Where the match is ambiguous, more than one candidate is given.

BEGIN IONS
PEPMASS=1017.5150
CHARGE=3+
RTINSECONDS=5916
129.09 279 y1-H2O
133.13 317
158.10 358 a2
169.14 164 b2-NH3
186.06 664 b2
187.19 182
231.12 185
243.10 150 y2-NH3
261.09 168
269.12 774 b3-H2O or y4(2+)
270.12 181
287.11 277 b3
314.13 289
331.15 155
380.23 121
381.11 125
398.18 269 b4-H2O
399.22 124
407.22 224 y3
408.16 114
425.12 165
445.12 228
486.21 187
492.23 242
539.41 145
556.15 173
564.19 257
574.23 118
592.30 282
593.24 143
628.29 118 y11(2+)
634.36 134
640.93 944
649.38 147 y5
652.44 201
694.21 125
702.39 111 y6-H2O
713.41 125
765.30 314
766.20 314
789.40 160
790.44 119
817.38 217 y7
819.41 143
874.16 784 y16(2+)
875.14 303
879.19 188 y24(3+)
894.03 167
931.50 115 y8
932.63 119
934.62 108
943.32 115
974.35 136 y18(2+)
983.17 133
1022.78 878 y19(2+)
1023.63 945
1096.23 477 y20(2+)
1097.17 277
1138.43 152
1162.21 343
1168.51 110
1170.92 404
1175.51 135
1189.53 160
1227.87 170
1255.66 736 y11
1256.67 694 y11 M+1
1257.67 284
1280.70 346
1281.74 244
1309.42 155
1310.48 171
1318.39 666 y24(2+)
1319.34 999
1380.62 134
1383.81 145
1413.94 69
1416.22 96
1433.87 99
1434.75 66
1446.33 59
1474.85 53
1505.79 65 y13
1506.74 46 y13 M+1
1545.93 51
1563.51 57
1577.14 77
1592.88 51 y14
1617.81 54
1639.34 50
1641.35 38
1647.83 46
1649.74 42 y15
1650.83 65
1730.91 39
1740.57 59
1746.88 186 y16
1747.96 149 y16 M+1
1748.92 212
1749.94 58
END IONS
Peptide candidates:
#1 NATEPSEMFPSLPGSHLPLNNPALEFIK: near certain, 99%
Precursor mass error: +0.4 ppm
Backbone bonds with an ion: 15 of 27
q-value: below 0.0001
Neutral mass: 3049.523 Da
Stretches of unproven order: N1-A2, P5-M8, S11-L12, H16-L17, P18-N20, P22-A23, L24-E25, F26-K28

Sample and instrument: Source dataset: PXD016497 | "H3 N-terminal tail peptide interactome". Sample: Xenopus laevis. Digestion was done with trypsin. Instrument: Orbitrap Fusion; fragmentation: HCD. Fragment m/z values are accurate only to about 0.5.